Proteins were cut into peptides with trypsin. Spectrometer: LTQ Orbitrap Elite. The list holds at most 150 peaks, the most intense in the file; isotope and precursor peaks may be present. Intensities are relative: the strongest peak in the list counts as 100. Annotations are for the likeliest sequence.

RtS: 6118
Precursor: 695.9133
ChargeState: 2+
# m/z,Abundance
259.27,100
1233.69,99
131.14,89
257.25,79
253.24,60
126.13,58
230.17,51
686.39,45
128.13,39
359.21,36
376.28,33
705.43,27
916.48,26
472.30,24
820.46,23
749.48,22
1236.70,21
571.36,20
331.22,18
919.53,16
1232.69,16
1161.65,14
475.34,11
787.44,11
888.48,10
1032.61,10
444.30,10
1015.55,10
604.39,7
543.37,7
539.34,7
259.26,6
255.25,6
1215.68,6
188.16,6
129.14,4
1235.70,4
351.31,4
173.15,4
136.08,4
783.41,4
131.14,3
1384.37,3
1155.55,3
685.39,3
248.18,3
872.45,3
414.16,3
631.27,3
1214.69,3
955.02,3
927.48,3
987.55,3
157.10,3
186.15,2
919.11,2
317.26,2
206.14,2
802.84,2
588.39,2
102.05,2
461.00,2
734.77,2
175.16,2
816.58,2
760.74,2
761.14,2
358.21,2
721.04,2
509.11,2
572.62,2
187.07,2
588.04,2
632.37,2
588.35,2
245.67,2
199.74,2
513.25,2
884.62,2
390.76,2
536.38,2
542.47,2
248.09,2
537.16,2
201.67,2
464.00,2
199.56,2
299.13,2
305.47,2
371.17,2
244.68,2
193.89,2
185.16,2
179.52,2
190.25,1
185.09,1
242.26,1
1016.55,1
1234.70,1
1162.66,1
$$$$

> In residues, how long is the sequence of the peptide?
8 residues.

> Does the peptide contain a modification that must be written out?
Yes, it is modified: a TMT 6/10/11-plex tag on the N-terminus and a TMT 6/10/11-plex tag on K8.

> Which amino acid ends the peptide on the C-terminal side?
Lysine (K).

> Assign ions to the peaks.
reporter (131.14) | reporter (126.13) | tag ion (230.17) | b4 (686.39) | reporter (128.13) | b1 (359.21) | y1 (376.28) | y4 (705.43) | b6 (916.48) | b2 (472.30) | y5 (820.46) | b3 (571.36) | a1 (331.22) | y6 (919.53) | y2 (475.34) | b5 (787.44) | a6 (888.48) | y7 (1032.61) | a2 (444.30) | b7 (1015.55) | y3 (604.39) | a3 (543.37) | reporter (129.14) | reporter (131.14) | a7 (987.55) | imm. E (102.05) | b7 iso1 (1016.55)

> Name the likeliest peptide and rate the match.
[TMT6plex]-ELVDTEVK[TMT6plex]
ID confidence: high